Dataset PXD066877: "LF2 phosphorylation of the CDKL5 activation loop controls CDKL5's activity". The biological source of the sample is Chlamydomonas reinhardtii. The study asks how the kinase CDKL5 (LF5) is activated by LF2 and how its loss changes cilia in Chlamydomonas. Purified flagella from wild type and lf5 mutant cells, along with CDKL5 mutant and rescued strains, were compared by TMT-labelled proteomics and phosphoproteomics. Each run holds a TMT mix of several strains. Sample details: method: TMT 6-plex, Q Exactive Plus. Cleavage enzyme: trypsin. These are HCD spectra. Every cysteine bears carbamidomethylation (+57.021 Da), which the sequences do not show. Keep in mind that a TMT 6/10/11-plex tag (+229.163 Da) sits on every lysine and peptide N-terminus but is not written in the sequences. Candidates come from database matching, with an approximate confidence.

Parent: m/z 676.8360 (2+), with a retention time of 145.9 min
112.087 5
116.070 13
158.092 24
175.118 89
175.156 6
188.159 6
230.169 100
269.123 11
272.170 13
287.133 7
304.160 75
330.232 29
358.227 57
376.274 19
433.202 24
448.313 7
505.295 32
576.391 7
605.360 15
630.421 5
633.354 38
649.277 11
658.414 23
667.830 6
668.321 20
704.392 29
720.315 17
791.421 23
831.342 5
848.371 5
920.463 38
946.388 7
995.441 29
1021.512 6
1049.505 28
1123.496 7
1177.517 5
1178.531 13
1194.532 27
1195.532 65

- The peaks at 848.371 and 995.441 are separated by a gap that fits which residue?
  The residue mass of phenylalanine (F) is 147.068, which matches the gap of 147.070.

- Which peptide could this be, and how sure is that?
  QFQASEEER
Confidence in the match: very high

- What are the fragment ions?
    112.087 imm R-NH3
  158.092 y1-NH3
  175.118 y1
  230.169 tag ion
  287.133 y2-NH3
  304.160 y2
  330.232 a1
  358.227 b1
  433.202 y3
  505.295 b2
  605.360 a3
  633.354 b3
  649.277 y5
  667.830 parent-H2O 2+
  668.321 parent-NH3 2+
  704.392 b4
  720.315 y6
  791.421 b5
  831.342 y7-NH3
  848.371 y7
  920.463 b6
  995.441 y8
  1021.512 a7
  1049.505 b7

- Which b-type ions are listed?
  b1, b2, b3, b4, b5, b6 and b7.